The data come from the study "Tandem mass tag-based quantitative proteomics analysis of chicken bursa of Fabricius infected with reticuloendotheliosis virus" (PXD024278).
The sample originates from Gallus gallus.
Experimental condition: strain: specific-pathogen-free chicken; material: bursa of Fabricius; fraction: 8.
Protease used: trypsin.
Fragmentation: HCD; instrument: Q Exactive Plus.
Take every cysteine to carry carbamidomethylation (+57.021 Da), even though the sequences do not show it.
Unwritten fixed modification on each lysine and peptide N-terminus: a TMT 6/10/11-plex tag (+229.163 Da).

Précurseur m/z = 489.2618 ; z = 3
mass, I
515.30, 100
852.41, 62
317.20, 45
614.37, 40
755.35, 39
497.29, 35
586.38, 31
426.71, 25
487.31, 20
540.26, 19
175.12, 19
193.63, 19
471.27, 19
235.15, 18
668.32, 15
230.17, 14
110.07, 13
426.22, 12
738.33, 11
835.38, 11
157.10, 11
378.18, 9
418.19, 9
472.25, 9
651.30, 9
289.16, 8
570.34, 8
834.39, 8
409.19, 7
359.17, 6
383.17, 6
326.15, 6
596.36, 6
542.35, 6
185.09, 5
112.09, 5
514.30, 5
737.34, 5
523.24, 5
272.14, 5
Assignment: SPTVPSQNHNR
Assignment confidence: 99%
Formula: C58[13C]4H101N20[15N]O20
Monoisotopic mass: 1464.7636 Da
Intensity explained: 86%
Cleavages seen: 9 of 10
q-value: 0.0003
Source protein: Histone-lysine N-methyltransferase (KMT2A, A0A8V0ZWT3)
Neutral mass: 1464.764 Da
Order not shown by the fragments: P2-T3
Ions assigned: 175.12 is y1, 289.16 is y2, 426.22 is y3, 540.26 is y4, 668.32 is y5, 755.35 is y6, 378.18 is y6²⁺, 852.41 is y7, 426.71 is y7²⁺, 317.20 is b1, 515.30 is b3, 614.37 is b4, 272.14 is y2-NH3, 409.19 is y3-NH3, 523.24 is y4-NH3, 651.30 is y5-NH3, 326.15 is y5-NH3²⁺, 737.34 is y6-H2O, 738.33 is y6-NH3, 834.39 is y7-H2O, 835.38 is y7-NH3, 418.19 is y7-NH3²⁺, 497.29 is b3-H2O, 596.36 is b4-H2O, 487.31 is a3, 586.38 is a4, 157.10 is internal PS-CO, 185.09 is internal PS, 110.07 is H immonium, 112.09 is R-NH3 immonium, 230.17 is intact tag